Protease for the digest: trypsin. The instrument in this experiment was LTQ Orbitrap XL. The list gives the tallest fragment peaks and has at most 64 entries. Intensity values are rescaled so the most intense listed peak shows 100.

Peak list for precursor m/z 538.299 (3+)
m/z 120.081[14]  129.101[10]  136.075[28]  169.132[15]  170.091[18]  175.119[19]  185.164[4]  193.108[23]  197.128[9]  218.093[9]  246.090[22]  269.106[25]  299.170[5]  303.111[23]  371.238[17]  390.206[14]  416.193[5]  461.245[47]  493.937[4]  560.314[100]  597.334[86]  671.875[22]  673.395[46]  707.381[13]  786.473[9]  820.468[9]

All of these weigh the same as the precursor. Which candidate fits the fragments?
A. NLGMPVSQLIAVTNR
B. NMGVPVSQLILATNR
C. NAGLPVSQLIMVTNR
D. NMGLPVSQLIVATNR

Choose D, NMGLPVSQLIVATNR.

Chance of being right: 99%
Annotated peaks: int. PV-CO at 169.132 | y1 at 175.119 | int. PV at 197.128 | a2 at 218.093 | b2 at 246.090 | b3 at 303.111 | y3 at 390.206 | b4 at 416.193 | y4 at 461.245 | y5 at 560.314 | y6 at 673.395 | y7 at 786.473